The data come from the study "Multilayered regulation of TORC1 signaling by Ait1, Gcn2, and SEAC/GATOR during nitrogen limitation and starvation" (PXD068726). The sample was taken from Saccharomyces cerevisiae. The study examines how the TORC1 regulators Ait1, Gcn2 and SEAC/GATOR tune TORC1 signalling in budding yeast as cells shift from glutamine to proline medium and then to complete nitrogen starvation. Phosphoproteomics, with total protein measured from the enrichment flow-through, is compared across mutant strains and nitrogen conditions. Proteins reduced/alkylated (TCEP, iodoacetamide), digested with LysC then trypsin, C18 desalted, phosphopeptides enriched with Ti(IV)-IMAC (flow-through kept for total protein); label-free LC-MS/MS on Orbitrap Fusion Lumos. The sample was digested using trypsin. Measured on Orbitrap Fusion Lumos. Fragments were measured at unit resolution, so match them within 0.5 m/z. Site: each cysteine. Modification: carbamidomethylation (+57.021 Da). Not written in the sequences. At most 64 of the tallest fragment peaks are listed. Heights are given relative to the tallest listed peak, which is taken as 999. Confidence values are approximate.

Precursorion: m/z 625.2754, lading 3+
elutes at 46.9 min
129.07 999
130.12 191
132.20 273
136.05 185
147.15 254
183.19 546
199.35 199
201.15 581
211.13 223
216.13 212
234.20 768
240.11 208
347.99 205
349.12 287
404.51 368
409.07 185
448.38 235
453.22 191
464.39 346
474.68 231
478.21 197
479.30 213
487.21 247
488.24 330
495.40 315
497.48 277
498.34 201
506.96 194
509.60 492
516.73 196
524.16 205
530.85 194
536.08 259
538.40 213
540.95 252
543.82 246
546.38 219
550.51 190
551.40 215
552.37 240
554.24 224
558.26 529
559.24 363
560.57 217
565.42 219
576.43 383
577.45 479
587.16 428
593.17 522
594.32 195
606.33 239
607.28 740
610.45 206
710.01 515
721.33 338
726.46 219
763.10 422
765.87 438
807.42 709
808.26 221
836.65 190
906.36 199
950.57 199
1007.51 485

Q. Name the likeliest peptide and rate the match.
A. EVET(+79.97)EKEEVKEDDSK
Match confidence: very high, 99%
Other candidates: none close

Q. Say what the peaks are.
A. 129.07 y1-H2O; 147.15 y1; 201.15 a2; 211.13 b2-H2O; 216.13 y2-H2O; 234.20 y2; 349.12 y3; 464.39 y4; 509.60 b12³⁺; 577.45 b9²⁺; 593.17 y5; 594.32 y5 iso1; 710.01 y12-H3PO4²⁺; 721.33 y6; 763.10 b12²⁺